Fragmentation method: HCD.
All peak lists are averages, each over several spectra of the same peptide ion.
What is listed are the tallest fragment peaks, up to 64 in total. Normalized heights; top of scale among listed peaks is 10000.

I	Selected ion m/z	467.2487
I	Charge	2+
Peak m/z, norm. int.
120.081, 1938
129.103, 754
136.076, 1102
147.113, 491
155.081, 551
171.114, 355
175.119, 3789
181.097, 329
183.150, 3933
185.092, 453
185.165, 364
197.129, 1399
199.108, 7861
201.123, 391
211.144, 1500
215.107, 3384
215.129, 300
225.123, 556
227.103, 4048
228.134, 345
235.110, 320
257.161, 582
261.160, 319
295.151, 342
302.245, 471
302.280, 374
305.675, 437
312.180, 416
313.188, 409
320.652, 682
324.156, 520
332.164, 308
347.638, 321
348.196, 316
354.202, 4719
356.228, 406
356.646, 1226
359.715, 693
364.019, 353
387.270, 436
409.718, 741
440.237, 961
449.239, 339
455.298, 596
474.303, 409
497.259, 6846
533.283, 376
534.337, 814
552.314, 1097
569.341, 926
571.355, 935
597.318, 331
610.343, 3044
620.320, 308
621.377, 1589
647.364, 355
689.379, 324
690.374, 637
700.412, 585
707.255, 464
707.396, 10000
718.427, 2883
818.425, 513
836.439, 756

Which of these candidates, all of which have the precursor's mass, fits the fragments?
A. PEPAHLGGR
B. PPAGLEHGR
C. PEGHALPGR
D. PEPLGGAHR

Option D. Matching the b and y ions to the spectrum gives 8 for A, 2 for B, 6 for C and 11 for D.

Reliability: 99%
Peak identities: 171.11 is int. LG | 175.12 is y1 | 183.15 is int. PL-28 | 199.11 is a2 | 211.14 is int. PL | 227.10 is b2 | 228.13 is int. LGG | 295.15 is y2-17 | 305.68 is y6^2 | 312.18 is y2 | 324.16 is b3 | 354.20 is y7^2 | 409.72 is y8-18^2 | 440.24 is y4 | 497.26 is y5 | 533.28 is int. PLGGAH | 610.34 is y6 | 690.37 is y7-17 | 707.40 is y7 | 818.43 is y8-18 | 836.44 is y8